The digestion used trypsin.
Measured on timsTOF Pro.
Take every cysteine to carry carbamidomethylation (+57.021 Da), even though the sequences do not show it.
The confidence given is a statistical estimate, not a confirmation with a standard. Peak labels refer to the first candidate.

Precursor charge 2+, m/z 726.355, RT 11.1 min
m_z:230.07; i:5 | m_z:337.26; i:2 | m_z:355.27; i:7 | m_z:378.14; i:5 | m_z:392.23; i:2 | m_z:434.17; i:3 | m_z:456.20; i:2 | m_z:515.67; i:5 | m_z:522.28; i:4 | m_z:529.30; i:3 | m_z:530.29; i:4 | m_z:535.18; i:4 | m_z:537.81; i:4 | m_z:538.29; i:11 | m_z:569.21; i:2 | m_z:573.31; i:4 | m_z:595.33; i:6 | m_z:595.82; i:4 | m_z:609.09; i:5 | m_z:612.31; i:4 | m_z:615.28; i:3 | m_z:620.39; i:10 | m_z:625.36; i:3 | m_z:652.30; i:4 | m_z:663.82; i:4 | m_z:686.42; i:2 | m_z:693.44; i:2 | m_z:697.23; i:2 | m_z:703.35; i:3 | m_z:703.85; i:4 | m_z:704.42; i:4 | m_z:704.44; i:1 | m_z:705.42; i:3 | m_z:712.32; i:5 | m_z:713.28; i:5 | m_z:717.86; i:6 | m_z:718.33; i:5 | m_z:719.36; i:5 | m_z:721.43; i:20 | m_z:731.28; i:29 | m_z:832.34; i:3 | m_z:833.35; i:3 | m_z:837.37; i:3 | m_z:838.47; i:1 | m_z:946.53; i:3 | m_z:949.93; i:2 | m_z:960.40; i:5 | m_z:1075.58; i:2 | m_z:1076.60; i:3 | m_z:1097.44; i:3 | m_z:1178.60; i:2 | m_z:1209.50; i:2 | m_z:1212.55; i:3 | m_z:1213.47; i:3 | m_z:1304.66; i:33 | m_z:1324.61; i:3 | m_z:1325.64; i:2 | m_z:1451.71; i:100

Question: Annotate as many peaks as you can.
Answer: 337.26 is b_3-H2O, 355.27 is b_3, 456.20 is int. TPQE, 529.30 is b_9-H2O++, 538.29 is b_9++, 595.33 is b_10++, 620.39 is b_5, 713.28 is y_6-H2O, 717.86 is parent-NH3++, 721.43 is b_6, 731.28 is y_6, 832.34 is y_7, 946.53 is b_8, 960.40 is y_8, 1075.58 is b_9, 1097.44 is y_9, 1304.66 is b_11, 1451.71 is parent

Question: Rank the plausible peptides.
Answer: KLLHQTPQENDE
Assignment confidence: probable, 90%

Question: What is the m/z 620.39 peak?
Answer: m/z 620.39 corresponds to b_5, i.e. the first 5 residues (KLLHQ), charge 1+.

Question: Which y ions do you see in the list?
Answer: y6, y7, y8 and y9.